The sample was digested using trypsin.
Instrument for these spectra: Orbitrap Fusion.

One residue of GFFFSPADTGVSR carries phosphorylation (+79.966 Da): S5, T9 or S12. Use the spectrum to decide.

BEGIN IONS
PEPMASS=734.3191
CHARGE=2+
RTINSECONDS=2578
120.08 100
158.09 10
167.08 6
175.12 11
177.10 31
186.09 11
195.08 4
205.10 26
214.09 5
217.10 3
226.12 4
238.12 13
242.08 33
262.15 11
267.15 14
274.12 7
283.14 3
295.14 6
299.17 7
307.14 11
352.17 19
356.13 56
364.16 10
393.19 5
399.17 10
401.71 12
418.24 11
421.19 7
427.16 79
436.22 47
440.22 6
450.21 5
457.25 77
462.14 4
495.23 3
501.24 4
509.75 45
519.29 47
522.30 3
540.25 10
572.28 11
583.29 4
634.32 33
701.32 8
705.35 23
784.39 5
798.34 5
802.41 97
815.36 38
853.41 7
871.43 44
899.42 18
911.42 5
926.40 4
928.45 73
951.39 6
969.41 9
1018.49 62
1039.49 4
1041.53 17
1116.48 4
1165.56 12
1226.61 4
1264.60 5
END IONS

S5 is the modified position, so the peptide reads GFFFS(ph)PADTGVSR. The ion evidence from y5 at 519.29, y6 at 634.32 and y8 at 802.41 matches a modified S5 and not a modification on T9. Compatible with y5 at 519.29, y6 at 634.32 and y8 at 802.41: S5. Not compatible: S12.

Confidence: near certain
Explained peaks: F immonium at 120.08, y1-17 at 158.09, y1 at 175.12, a2 at 177.10, b2 at 205.10, y2 at 262.15, internal FF-28 at 267.15, internal FF at 295.14, b3 at 352.17, y8-17^2 at 393.19, y8^2 at 401.71, y4 at 418.24, y9-98^2 at 436.22, internal FFS(ph) at 462.14, y10-98^2 at 509.75, y5 at 519.29, y11-98^2 at 583.29, y6 at 634.32, y7 at 705.35, y8-18 at 784.39, y8 at 802.41, y9-98 at 871.43, y9-18 at 951.39, y9 at 969.41, y10-98 at 1018.49, y10 at 1116.48, y11-98 at 1165.56